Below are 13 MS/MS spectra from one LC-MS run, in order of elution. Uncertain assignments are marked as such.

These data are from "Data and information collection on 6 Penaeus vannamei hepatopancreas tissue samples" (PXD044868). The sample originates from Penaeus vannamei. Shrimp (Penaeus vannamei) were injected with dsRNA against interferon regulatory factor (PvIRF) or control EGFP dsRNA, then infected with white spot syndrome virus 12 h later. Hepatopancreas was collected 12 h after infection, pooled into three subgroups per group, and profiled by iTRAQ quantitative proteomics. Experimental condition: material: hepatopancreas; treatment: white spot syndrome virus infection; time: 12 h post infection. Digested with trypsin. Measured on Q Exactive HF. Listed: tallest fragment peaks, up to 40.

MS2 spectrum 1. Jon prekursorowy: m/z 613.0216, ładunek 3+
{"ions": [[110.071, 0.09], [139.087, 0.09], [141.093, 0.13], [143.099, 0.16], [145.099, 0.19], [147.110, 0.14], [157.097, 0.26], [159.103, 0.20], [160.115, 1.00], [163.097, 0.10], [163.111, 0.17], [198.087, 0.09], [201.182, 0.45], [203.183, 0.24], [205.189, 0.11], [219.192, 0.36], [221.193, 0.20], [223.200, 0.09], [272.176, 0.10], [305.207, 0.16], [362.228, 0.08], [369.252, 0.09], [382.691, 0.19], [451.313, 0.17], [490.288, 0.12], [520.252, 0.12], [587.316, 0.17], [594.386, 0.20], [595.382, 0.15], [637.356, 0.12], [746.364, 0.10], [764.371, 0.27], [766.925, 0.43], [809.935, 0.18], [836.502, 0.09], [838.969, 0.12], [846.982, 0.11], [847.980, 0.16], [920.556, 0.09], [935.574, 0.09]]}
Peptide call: (+304.21)-GQFPARPDNVK(+304.21)
Posterior probability: 70%
Identified fragments:
mz,ion
305.207,whole tag
362.228,b1
451.313,y1
490.288,b2
587.316,b8++
637.356,b3

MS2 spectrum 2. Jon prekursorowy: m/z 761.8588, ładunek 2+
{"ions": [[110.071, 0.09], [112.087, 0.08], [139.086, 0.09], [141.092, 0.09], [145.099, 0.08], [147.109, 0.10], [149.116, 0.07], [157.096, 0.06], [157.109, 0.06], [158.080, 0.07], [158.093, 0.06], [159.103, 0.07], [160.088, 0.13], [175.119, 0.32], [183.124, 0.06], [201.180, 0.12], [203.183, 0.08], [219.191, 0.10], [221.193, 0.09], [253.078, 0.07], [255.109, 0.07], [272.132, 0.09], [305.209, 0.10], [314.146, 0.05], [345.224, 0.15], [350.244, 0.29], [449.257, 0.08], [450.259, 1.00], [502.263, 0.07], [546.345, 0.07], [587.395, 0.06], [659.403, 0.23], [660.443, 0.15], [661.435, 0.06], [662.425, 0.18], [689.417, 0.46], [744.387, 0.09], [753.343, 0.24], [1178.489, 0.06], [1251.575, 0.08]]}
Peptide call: RDSPSGFC(+57.02)AAEAVR
Posterior probability: 60%
Identified fragments:
mz,ion
112.087,imm R-NH3
157.109,y1-H2O
158.093,y1-NH3
175.119,y1
255.109,b2-NH3
272.132,b2
345.224,y3
753.343,p-NH3++
1178.489,b11
1251.575,y12

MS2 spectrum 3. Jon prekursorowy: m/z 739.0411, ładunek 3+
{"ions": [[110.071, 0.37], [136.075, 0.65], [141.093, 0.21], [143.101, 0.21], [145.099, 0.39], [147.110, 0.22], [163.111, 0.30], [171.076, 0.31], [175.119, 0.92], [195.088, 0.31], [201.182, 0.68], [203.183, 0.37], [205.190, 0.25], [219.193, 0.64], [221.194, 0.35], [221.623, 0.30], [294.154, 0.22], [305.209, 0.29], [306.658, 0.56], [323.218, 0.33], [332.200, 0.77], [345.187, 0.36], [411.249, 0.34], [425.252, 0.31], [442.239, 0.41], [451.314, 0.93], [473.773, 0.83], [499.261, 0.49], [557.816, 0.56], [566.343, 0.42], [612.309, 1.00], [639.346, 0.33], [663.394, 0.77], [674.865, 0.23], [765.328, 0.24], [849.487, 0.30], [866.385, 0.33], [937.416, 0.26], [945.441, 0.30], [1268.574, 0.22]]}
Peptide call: (+304.21)-RPQYPPAYATAETSSDR with an M+1 precursor
Posterior probability: 90%
Chemical formula: C89[13C]7H148N27[15N]O32
Explained intensity: 30%
From protein: Uncharacterized protein (C7M84_012790, A0A3R7M792)
Identified fragments:
mz,ion
136.075,imm Y
175.119,y1
425.252,b4++
473.773,b5++
557.816,b7++
639.346,b8++
674.865,b9++
765.328,y7
849.487,b4
866.385,y8
937.416,y9
1268.574,y12

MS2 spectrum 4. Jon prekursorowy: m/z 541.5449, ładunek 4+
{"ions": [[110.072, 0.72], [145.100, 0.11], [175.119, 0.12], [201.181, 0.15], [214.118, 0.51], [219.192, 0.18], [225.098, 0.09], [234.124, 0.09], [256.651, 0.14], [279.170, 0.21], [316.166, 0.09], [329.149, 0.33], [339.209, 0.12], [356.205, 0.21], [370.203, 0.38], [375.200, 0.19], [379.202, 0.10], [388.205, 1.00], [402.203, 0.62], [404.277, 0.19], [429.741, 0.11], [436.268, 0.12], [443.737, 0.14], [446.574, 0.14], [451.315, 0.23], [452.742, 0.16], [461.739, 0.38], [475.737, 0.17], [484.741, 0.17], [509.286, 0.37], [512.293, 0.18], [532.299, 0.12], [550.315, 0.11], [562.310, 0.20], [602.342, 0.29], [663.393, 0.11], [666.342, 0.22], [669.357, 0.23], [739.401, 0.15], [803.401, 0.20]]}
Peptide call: (+304.21)-LRAPEHDVDAELHSIR with an M+1 precursor
Posterior probability: 45%
Identified fragments:
mz,ion
110.072,imm H
175.119,y1
256.651,y4++
436.268,b5++
446.574,b9+++
461.739,y8-H2O++
512.293,y4
562.310,b7++
669.357,b9++

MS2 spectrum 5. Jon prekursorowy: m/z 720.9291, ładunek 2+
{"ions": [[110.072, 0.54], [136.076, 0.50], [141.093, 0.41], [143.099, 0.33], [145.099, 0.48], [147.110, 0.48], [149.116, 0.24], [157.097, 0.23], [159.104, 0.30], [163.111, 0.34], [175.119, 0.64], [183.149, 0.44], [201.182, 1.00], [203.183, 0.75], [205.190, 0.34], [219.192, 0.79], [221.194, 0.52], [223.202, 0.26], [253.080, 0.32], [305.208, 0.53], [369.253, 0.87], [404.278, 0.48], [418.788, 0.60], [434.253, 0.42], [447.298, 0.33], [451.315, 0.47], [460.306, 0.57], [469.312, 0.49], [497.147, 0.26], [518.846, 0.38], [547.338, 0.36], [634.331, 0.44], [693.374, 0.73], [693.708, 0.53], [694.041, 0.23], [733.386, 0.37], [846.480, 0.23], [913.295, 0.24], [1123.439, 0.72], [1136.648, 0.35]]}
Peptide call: (+304.21)-VDDVLSGK(+304.21)
Posterior probability: 45%
Identified fragments:
mz,ion
404.278,b1
451.315,y1
634.331,b3
846.480,b5

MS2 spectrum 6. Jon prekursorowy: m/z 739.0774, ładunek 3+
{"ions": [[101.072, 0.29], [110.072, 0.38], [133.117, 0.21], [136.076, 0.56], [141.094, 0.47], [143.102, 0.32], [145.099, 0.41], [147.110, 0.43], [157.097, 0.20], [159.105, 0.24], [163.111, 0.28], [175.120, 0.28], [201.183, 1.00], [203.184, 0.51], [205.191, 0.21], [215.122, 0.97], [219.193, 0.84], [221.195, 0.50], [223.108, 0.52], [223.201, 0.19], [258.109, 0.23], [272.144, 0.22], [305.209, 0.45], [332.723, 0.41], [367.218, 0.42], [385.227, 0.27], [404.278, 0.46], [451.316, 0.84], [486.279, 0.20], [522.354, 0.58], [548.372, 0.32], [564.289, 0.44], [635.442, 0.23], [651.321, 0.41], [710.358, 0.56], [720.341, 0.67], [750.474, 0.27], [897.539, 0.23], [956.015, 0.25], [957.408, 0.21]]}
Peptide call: unassigned

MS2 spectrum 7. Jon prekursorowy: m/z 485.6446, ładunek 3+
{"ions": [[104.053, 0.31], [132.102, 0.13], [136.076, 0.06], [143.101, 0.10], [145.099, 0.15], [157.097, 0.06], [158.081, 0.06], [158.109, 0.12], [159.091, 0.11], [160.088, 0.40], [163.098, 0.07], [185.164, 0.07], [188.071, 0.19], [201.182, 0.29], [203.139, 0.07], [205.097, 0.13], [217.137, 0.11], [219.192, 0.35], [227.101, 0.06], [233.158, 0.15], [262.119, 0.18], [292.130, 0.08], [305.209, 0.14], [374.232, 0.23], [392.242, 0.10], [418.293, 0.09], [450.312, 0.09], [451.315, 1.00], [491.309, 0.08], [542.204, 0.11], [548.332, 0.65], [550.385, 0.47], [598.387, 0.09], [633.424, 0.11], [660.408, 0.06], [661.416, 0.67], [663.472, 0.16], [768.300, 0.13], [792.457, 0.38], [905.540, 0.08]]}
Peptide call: (+304.21)-SVGIMLVK(+304.21)
Posterior probability: 99%
Chemical formula: C52[13C]14H119N15[15N]2O16S
Explained intensity: 52%
From protein: Spermatogonial stem-cell renewal factor (C7M84_019389, A0A3R7P724)
Identified fragments:
mz,ion
104.053,imm M
157.097,internal VG
392.242,b1
451.315,y1
491.309,b2
548.332,b3
550.385,y2
633.424,a4
661.416,b4
663.472,y3
792.457,b5
905.540,b6

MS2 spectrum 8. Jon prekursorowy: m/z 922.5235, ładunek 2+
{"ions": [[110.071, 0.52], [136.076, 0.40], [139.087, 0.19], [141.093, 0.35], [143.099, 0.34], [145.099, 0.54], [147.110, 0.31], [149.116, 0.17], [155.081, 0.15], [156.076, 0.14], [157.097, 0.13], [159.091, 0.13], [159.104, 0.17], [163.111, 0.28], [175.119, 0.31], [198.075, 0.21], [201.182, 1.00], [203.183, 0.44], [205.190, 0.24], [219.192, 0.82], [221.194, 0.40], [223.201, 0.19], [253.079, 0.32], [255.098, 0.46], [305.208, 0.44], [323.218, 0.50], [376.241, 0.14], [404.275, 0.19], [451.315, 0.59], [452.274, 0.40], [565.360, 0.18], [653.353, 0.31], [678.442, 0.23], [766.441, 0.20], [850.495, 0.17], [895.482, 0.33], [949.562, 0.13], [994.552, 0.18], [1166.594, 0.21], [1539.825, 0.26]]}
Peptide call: (+304.21)-FSNIEVGDLNK(+304.21)
Posterior probability: 99%
Chemical formula: C68[13C]14H134N20[15N]2O25
Explained intensity: 23%
Identified fragments:
mz,ion
451.315,y1
452.274,b1
565.360,y2
653.353,b3
678.442,y3
766.441,b4
850.495,y5
895.482,b5
949.562,y6
994.552,b6
1166.594,b8

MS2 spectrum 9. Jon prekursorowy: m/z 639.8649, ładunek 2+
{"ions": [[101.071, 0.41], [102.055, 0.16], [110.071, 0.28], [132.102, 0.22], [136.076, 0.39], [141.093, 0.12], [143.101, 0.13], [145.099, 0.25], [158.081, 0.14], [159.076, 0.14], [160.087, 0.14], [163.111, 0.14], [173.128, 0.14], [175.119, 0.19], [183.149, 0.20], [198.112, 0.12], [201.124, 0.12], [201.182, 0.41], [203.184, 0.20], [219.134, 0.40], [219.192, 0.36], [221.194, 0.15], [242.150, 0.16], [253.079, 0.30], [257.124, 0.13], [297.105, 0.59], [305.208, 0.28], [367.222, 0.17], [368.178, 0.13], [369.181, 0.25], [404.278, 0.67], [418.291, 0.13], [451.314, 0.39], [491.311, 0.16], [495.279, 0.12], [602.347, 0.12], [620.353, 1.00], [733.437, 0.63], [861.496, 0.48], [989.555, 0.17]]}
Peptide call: (+304.21)-VSELQQASL
Posterior probability: 99%
Chemical formula: C48[13C]7H95N14[15N]O19
Explained intensity: 42%
Identified fragments:
mz,ion
101.071,imm Q
102.055,imm E
132.102,y1
201.124,y2-H2O
219.134,y2
404.278,b1
491.311,b2
602.347,b3-H2O
620.353,b3
733.437,b4
861.496,b5
989.555,b6

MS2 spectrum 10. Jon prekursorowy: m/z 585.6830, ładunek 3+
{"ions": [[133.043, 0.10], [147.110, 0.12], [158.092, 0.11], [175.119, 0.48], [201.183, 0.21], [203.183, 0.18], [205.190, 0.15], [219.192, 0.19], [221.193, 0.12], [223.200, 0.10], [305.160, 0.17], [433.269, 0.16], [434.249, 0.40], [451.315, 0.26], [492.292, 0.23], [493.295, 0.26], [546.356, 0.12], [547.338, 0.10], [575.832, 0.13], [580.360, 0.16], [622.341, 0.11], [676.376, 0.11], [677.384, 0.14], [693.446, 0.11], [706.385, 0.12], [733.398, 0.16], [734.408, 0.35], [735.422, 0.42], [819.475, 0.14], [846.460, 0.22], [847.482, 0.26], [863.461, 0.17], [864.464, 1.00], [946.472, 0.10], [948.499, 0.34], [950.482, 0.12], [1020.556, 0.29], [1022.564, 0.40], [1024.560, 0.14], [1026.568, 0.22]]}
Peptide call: (+304.21)-QIC(+57.02)LEILEK(+304.21) with an M+1 precursor
Posterior probability: 99%
Chemical formula: C64[13C]14H136N18[15N]2O22S
Explained intensity: 17%
From protein: Ribosome maturation protein SBDS (C7M84_024918, A0A3R7QXH6)
Identified fragments:
mz,ion
133.043,imm C(cam)
433.269,b1
451.315,y1
546.356,b2
580.360,y2
693.446,y3
706.385,b3
819.475,b4
948.499,b5

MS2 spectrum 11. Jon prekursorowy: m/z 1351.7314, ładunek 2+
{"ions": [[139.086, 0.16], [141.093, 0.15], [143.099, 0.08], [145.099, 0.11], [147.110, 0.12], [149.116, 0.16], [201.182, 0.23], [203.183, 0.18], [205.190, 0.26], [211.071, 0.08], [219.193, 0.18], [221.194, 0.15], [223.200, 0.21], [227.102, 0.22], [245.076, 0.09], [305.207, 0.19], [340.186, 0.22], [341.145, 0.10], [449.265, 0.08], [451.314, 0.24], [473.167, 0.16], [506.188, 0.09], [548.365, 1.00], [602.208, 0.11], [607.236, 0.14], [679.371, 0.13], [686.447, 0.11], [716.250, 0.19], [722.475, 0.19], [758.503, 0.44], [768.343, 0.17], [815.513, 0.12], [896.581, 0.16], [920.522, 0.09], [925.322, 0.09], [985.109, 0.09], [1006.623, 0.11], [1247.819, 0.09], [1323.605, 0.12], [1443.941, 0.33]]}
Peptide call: (+304.21)-GSVMLQMDVDTVNGGLTLNK(+304.21) with an M+2 precursor
Posterior probability: 70%
Lower-ranked matches: (+304.21)-GSVMLQMDVDTVN(+0.98)GGLTLNK(+304.21) with an M+1 precursor [15%]
From protein: Putative selenium-binding protein 1 (C7M84_005089, A0A3R7PLZ1)
Identified fragments (top candidate):
mz,ion
449.265,b2
451.314,y1
679.371,b4
920.522,b6
1006.623,y7

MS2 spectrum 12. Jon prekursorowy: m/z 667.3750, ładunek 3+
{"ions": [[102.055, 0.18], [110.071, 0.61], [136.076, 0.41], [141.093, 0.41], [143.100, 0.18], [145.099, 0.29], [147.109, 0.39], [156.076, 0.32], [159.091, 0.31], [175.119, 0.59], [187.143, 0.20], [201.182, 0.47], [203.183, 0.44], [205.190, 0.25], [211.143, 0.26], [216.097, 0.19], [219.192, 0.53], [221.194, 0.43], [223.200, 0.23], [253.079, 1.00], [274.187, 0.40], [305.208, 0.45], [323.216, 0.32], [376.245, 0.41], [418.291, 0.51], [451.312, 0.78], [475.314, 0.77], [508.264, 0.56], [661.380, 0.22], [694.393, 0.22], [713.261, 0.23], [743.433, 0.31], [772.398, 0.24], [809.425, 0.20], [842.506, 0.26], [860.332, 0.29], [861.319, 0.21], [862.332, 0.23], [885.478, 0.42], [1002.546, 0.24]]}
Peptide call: (+304.21)-IENLNNILSPQADVR
Posterior probability: 99%
Chemical formula: C79[13C]7H146N25[15N]O28
Explained intensity: 19%
From protein: Importin-9 (C7M84_024671, A0A423U0D8)
Identified fragments:
mz,ion
102.055,imm E
175.119,y1
274.187,y2
418.291,b1
661.380,b3
772.398,y7
885.478,y8
1002.546,b6

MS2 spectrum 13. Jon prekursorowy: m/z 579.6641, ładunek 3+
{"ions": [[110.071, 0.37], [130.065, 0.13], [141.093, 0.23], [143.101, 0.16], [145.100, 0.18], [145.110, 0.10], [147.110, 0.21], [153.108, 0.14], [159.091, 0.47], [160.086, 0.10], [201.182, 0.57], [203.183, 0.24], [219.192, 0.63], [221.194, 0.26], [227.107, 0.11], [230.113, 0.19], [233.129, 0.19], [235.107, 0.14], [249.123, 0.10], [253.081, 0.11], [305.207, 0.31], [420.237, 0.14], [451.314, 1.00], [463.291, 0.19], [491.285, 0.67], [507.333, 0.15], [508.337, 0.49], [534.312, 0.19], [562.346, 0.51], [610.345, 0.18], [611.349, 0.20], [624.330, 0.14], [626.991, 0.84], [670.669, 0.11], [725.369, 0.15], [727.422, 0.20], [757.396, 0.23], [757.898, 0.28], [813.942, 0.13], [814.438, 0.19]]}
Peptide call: not identified